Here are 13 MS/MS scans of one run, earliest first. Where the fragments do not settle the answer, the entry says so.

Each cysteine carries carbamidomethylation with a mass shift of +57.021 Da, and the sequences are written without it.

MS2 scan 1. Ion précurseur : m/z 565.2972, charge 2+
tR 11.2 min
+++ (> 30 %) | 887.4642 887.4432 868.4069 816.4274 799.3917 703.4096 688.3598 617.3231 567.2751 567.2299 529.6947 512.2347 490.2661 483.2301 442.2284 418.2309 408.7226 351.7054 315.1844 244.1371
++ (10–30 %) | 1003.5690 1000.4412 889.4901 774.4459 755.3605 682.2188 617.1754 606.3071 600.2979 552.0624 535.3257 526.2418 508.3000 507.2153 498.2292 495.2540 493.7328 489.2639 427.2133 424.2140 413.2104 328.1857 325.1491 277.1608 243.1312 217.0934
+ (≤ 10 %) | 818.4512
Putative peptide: EIAQAQAAAEK (prob. 99%)
Calculated monoisotopic mass: 1128.5775 Da
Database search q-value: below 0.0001
Measured neutral mass: 1128.580 Da
Fragment matches: 243.1312 b_2, 418.2309 y_4, 424.2140 b_4-H2O, 442.2284 b_4, 489.2639 y_5, 495.2540 b_5-H2O, 600.2979 y_6-NH3, 617.3231 y_6, 688.3598 y_7, 799.3917 y_8-NH3, 816.4274 y_8, 887.4642 y_9

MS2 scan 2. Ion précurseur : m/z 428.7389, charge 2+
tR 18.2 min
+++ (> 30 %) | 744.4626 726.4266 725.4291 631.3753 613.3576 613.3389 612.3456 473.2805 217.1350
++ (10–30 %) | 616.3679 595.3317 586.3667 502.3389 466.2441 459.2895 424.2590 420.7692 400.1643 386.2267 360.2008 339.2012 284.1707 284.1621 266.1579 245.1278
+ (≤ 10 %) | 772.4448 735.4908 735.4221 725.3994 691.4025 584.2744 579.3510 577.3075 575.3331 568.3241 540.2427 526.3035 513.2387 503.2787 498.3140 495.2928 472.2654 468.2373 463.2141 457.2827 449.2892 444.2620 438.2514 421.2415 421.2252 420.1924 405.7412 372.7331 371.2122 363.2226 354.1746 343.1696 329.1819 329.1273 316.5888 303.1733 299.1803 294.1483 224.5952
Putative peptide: MLNLTHK (prob. 90%)
Calculated monoisotopic mass: 855.4637 Da
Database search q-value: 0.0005
Measured neutral mass: 855.463 Da
Fragment matches: 217.1350 a_2, 245.1278 b_2, 284.1707 y_2, 363.2226 y_6 2+, 444.2620 a_4, 472.2654 b_4, 595.3317 y_5-NH3, 612.3456 y_5, 725.4291 y_6

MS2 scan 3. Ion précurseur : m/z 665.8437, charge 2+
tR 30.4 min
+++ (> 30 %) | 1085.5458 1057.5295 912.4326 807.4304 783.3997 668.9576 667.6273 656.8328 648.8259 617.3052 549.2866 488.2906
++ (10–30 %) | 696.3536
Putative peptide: RYVESLSSYAR (prob. 90%)
Calculated monoisotopic mass: 1329.6677 Da
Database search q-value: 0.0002
Measured neutral mass: 1329.673 Da
Fragment matches: 617.3052 b_5-H2O, 656.8328 precursor-H2O 2+, 696.3536 y_6, 783.3997 y_7, 912.4326 y_8, 1057.5295 a_9, 1085.5458 b_9

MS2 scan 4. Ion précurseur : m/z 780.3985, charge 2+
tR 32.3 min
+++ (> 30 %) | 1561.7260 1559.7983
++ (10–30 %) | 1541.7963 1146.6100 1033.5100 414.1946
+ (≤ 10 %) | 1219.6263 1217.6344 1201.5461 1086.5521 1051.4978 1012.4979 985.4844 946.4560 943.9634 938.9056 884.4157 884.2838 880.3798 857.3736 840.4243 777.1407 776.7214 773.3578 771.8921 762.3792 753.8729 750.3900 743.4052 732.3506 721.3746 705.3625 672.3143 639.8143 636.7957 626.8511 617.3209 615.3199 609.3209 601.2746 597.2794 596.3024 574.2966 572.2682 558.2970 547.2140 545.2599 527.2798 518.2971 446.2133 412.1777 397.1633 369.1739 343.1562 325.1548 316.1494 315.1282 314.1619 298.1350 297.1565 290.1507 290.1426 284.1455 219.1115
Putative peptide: ENVALSIDEAKENK (prob. 90%)
Calculated monoisotopic mass: 1558.7839 Da
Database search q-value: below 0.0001
Measured neutral mass: 1558.782 Da
Fragment matches: 325.1548 b_3-H2O, 343.1562 b_3, 414.1946 b_4, 518.2971 y_4, 527.2798 b_5, 596.3024 b_6-H2O, 597.2794 b_6-NH3, 609.3209 y_11 2+, 771.8921 precursor-NH3 2+, 1033.5100 y_9, 1146.6100 y_10, 1217.6344 y_11

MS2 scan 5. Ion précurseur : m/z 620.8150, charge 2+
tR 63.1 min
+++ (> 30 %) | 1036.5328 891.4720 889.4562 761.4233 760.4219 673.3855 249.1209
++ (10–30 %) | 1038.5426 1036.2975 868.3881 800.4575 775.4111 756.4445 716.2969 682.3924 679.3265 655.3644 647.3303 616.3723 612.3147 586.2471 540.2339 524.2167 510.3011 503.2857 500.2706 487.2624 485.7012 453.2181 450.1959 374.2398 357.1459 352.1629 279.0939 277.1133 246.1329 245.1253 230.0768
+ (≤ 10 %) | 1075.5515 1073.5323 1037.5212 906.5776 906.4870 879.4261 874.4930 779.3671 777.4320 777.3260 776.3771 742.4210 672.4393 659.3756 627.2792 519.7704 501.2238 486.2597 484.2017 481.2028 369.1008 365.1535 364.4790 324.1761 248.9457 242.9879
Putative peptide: GFFESGIELNK (prob. 99%)
Calculated monoisotopic mass: 1239.6136 Da
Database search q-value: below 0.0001
Measured neutral mass: 1239.615 Da
Fragment matches: 324.1761 a_3, 352.1629 b_3, 374.2398 y_3, 481.2028 b_4, 486.2597 y_4-NH3, 503.2857 y_4, 616.3723 y_5, 655.3644 y_6-H2O, 673.3855 y_6, 742.4210 y_7-H2O, 760.4219 y_7, 889.4562 y_8, 1036.5328 y_9

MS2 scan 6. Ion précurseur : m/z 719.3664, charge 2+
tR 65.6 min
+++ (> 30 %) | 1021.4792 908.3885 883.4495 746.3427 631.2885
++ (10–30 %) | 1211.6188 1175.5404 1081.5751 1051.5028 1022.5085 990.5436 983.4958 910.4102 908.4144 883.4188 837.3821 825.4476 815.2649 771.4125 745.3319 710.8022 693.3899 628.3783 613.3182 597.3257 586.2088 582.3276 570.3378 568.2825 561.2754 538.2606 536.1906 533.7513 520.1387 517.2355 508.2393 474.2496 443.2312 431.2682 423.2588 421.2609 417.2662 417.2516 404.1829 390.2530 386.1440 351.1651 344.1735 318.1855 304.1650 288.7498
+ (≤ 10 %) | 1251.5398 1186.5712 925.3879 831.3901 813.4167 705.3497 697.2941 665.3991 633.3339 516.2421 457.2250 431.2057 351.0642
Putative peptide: VGFIIYNPEEEK (prob. 90%)
Calculated monoisotopic mass: 1436.7187 Da
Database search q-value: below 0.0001
Measured neutral mass: 1436.718 Da
Fragment matches: 304.1650 b_3, 417.2516 b_4, 631.2885 y_5, 665.3991 a_6, 693.3899 b_6, 745.3319 y_6, 908.3885 y_7, 1021.4792 y_8

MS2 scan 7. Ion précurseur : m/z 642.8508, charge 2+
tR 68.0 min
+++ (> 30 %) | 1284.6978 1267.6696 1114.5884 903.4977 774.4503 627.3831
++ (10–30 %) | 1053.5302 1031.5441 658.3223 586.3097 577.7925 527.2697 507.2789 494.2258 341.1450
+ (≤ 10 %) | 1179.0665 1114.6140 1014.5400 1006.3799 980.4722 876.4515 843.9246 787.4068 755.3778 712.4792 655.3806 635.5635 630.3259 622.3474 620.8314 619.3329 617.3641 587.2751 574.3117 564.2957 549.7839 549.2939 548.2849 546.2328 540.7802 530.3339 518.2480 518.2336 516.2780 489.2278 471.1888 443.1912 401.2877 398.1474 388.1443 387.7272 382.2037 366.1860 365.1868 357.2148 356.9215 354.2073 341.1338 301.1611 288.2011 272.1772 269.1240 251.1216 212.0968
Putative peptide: TAAADDLPEIIR (prob. 90%)
Calculated monoisotopic mass: 1283.6721 Da
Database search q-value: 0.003
Measured neutral mass: 1283.687 Da
Fragment matches: 288.2011 y_2, 401.2877 y_3, 530.3339 y_4, 548.2849 y_10-NH3 2+, 627.3831 y_5

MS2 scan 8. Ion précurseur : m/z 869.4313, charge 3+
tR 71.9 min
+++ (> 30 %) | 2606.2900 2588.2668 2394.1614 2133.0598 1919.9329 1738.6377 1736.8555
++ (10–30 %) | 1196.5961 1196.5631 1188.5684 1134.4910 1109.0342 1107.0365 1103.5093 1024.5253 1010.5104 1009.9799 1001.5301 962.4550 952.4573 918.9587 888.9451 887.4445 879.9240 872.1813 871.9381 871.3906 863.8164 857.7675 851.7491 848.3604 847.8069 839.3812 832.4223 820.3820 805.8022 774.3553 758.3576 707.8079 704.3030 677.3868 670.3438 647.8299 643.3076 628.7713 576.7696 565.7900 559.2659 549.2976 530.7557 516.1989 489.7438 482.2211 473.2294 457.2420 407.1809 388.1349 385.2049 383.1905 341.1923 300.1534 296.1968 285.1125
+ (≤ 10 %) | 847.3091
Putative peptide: LTSTANVSGFINSQGELITNSMHGK (prob. 90%)
Calculated monoisotopic mass: 2605.2806 Da
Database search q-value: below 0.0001
Measured neutral mass: 2605.272 Da
Fragment matches: 341.1923 y_3, 385.2049 b_4-H2O, 559.2659 y_5, 670.3438 b_7-NH3, 758.3576 y_14 2+, 774.3553 y_7, 879.9240 y_16-NH3 2+, 887.4445 y_8, 1188.5684 b_12-NH3, 1196.5961 y_23 2+, 1919.9329 y_18, 2133.0598 y_20, 2606.2900 precursor

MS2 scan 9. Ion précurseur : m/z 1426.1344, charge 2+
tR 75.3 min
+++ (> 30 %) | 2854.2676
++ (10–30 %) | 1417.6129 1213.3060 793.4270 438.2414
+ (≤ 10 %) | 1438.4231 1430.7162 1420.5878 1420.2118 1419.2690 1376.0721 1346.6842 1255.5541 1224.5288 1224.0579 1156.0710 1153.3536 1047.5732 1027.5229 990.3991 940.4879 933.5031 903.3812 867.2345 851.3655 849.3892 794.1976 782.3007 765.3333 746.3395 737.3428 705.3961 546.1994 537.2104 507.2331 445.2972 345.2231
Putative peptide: GNSFMAGVSSSTEYDYQSFGANIGFSK (prob. 60%)
Measured neutral mass: 2850.254 Da
Fragment matches: 438.2414 y_4, 537.2104 b_5, 746.3395 b_8-H2O, 793.4270 y_8, 851.3655 b_9, 940.4879 y_9, 1027.5229 y_10, 1417.6129 precursor-NH3 2+

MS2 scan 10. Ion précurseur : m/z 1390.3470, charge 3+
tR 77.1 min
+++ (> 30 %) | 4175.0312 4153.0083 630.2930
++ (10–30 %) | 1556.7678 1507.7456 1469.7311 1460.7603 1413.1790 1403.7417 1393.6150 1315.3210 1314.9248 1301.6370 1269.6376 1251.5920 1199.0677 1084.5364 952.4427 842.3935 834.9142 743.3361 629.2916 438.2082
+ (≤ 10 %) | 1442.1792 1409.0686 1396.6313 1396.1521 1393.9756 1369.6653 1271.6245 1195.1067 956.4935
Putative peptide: LLPNGEFDKIGYTGTTAAYNNFNPTTVNAELVNGFDYK (prob. 60%)
Measured neutral mass: 4168.019 Da
Fragment matches: 629.2916 y_5, 743.3361 y_6, 842.3935 y_7, 1084.5364 y_9, 1251.5920 b_23 2+, 1442.1792 b_27-NH3 2+, 1469.7311 y_13, 1507.7456 b_28 2+

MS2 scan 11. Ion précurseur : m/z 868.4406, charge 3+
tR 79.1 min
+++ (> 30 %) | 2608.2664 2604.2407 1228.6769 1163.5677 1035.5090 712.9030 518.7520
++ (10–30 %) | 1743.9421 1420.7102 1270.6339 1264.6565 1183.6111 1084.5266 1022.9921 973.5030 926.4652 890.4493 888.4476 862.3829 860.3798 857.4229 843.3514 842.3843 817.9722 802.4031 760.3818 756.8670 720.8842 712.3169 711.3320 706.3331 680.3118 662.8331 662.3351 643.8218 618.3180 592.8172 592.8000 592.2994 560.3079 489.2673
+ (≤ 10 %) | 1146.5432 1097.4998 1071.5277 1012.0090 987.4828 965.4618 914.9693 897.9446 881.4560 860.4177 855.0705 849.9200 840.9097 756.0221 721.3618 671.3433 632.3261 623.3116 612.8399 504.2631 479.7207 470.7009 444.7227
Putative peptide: ELIDNSGMPILSAVQFQEAADQVK (prob. 90%)
Calculated monoisotopic mass: 2602.2949 Da
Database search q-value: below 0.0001
Measured neutral mass: 2602.300 Da
Fragment matches: 444.7227 y_8 2+, 489.2673 y_4, 560.3079 y_5, 623.3116 y_11-NH3 2+, 711.3320 b_7-H2O, 712.3169 b_7-NH3, 760.3818 y_7, 842.3843 b_8-H2O, 843.3514 b_8-NH3, 860.3798 b_8, 888.4476 y_8, 1035.5090 y_9, 1146.5432 y_10-NH3, 1163.5677 y_10, 1183.6111 b_11, 1270.6339 b_12, 1420.7102 y_13, 1743.9421 y_16

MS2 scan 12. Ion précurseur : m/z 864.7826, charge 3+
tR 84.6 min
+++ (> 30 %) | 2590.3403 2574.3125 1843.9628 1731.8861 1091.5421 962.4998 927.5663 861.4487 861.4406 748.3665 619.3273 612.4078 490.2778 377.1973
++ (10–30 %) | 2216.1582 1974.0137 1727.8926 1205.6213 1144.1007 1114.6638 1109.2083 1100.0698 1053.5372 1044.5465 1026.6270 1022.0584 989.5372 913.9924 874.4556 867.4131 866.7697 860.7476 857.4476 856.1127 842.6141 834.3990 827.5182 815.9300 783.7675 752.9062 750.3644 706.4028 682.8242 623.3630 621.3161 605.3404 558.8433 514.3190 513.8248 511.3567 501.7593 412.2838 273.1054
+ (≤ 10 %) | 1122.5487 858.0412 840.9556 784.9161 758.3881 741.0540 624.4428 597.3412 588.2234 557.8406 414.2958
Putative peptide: KLAVVTPAFVSDCLETLEEIAMR (prob. 99%)
Calculated monoisotopic mass: 2591.3339 Da
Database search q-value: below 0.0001
Measured neutral mass: 2591.326 Da
Fragment matches: 377.1973 y_3, 412.2838 b_4, 490.2778 y_4, 511.3567 b_5, 513.8248 b_10 2+, 612.4078 b_6, 619.3273 y_5, 682.8242 y_11 2+, 748.3665 y_6, 815.9300 b_15 2+, 857.4476 b_16-H2O 2+, 861.4487 y_7, 913.9924 b_17-H2O 2+, 927.5663 b_9, 962.4998 y_8, 1026.6270 b_10, 1091.5421 y_9, 1100.0698 b_20-NH3 2+, 1144.1007 b_21 2+, 1731.8861 b_16, 1974.0137 b_18, 2216.1582 b_20

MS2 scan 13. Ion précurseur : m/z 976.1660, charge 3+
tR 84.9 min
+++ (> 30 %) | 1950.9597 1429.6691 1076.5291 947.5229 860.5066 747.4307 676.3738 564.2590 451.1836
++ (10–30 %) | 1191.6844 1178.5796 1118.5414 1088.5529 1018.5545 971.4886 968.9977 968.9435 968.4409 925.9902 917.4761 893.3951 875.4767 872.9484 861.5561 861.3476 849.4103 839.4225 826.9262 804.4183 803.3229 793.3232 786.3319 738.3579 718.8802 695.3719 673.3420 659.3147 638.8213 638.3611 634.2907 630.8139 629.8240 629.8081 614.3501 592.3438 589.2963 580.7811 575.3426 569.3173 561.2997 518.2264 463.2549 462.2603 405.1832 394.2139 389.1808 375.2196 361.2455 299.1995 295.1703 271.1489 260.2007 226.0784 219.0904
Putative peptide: ETGYIGLNDITVSEMNTDIIATISDIK (prob. 90%)
Calculated monoisotopic mass: 2925.4529 Da
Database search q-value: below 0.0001
Measured neutral mass: 2925.476 Da
Fragment matches: 260.2007 y_2, 375.2196 y_3, 451.1836 b_4, 462.2603 y_4, 564.2590 b_5, 575.3426 y_5, 747.4307 y_7, 860.5066 y_8, 917.4761 y_17-NH3 2+, 925.9902 y_17 2+, 1076.5291 b_10, 1088.5529 y_20-NH3 2+

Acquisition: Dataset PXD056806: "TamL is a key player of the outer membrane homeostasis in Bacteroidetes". Sampled organism(s): Flavobacterium johnsoniae. The sample: medium: CYE medium. Peptides were generated by digestion with trypsin. Measured on timsTOF Pro.